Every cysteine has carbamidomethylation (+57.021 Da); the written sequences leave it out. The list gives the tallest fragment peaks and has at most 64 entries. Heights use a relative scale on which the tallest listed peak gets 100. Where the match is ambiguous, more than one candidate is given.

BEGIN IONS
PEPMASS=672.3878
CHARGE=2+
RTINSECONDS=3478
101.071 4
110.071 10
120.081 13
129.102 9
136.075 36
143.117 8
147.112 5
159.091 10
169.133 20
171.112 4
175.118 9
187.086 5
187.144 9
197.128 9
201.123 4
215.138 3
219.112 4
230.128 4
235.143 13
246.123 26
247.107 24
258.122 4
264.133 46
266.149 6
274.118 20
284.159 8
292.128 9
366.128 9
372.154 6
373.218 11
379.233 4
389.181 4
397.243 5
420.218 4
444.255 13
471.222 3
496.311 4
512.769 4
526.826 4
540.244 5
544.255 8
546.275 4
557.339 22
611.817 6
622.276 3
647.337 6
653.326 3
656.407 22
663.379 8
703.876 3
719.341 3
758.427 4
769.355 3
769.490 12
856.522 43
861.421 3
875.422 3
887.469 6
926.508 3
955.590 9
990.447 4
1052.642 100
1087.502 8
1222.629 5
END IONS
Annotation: y1 at 175.118, y3 at 373.218, y4 at 444.255, y5 at 557.339, y6 at 656.407, y7 at 769.490, y8 at 856.522, y9 at 955.590, y10 at 1052.642, y10++ at 526.826, b2 at 292.128, b3 at 389.181, b2-H2O at 274.118, b3-NH3 at 372.154, b4-NH3 at 471.222, a1 at 101.071, a2 at 264.133, p-H2O++ at 663.379, int PV-CO at 169.133, int PV at 197.128, int SL at 201.123, int PVS-H2O at 266.149, int PVS at 284.159, int PVSL at 397.243, int PVSLV at 496.311, imm(Y) at 136.075
Best match: QYPVSLVLAPTR
Estimated probability: 99%
Mass error: +0.1 ppm; Cleavages seen: 9 of 11; Source protein: RNA helicase (LOC116291799, A0A6P8HGB7)

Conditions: Origin (species): Actinia fragacea. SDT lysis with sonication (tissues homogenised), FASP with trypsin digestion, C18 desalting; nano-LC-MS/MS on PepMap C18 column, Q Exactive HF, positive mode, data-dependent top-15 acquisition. Conditions of this sample: material: nematocysts; extract: SDT buffer protein extract, trypsin digest. enzyme=trypsin. Source instrument: Q Exactive HF.